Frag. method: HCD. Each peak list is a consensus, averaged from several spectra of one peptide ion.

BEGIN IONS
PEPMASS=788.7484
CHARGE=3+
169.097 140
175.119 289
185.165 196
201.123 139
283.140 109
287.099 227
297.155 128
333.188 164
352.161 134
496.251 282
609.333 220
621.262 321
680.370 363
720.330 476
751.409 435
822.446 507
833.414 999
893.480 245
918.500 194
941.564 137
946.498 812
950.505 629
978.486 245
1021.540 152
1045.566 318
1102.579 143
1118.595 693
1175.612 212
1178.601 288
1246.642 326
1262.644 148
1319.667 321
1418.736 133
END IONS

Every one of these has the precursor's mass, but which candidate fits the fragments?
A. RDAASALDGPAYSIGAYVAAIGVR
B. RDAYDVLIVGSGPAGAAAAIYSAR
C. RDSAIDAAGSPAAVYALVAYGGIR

Answer: B

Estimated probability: 0.99
Annotation: internal-PA (169.097) | y1 (175.119) | internal-GPAG (283.140) | internal-PAGA (297.155) | y3 (333.188) | y4 (496.251) | y5 (609.333) | b5 (621.262) | y6 (680.370) | b6 (720.330) | y7 (751.409) | y8 (822.446) | b7 (833.414) | y9 (893.480) | a8 (918.500) | b8 (946.498) | y10 (950.505) | y11 (1021.540) | b9 (1045.566) | b10 (1102.579) | y12 (1118.595) | y13 (1175.612) | b12 (1246.642) | y14 (1262.644) | y15 (1319.667) | y16 (1418.736)